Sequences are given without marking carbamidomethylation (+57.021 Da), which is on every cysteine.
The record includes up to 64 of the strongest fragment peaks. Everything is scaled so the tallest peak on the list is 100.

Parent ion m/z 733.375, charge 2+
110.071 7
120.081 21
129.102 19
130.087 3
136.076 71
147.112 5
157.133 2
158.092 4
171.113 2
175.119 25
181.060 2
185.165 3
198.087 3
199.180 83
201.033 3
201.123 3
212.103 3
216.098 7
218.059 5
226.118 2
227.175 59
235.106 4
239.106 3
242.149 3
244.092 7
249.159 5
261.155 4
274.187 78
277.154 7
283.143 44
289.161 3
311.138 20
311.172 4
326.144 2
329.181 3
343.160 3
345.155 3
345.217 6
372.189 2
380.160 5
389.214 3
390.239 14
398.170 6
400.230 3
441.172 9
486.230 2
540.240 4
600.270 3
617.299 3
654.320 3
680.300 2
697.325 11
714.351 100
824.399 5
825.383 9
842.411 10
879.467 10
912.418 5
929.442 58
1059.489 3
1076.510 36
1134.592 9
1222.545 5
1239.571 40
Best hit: LIYFSQPNNDVR (99%)
Modified residues: none
Elemental formula: C66H100N18O20
Explained intensity: 87%
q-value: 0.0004
Protein: Inositol polyphosphate 5-phosphatase K isoform X1 (LOC118269157, A0A9R0EKN6)
Organism: Spodoptera frugiperda
Observed mass: 1464.735 Da
Assigned peaks:
110.071 7 ?
120.081 21 immonium F
129.102 19 ?
130.087 3 ?
136.076 71 immonium Y
147.112 5 ?
157.133 2 ?
158.092 4 y1-NH3
171.113 2 ?
175.119 25 y1
181.060 2 ?
185.165 3 ?
198.087 3 internal SQ-H2O
199.180 83 a2
201.033 3 ?
201.123 3 ?
212.103 3 internal PN
216.098 7 internal SQ
218.059 5 ?
226.118 2 internal QP
227.175 59 b2
235.106 4 internal FS
239.106 3 ?
242.149 3 ?
244.092 7 ?
249.159 5 internal IY-CO
261.155 4 ?
274.187 78 y2
277.154 7 internal IY
283.143 44 internal YF-CO
289.161 3 ?
311.138 20 internal YF
311.172 4 ?
326.144 2 internal PNN
329.181 3 ?
343.160 3 ?
345.155 3 ?
345.217 6 ?
372.189 2 y3-NH3
380.160 5 internal YFS-H2O
389.214 3 y3
390.239 14 b3
398.170 6 internal YFS
400.230 3 ?
441.172 9 internal PNND
486.230 2 y4-NH3
540.240 4 internal PNNDV
600.270 3 y5-NH3
617.299 3 y5
654.320 3 ?
680.300 2 ?
697.325 11 y6-NH3
714.351 100 y6
824.399 5 y7-H2O
825.383 9 y7-NH3
842.411 10 y7
879.467 10 ?
912.418 5 y8-NH3
929.442 58 y8
1059.489 3 y9-NH3
1076.510 36 y9
1134.592 9 ?
1222.545 5 y10-NH3
1239.571 40 y10

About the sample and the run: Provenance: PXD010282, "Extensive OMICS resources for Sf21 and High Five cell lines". The study covers Spodoptera frugiperda and Trichoplusia ni. Conditions of this sample: strain: Sf21; material: cells; extract: tryptic peptides, high pH reversed-phase prefractionated; method: MaxQuant Andromeda peak list, HCD FTMS. The sample was digested using trypsin. Processing: isotope clusters collapsed and converted to charge 1; other peaks left as measured.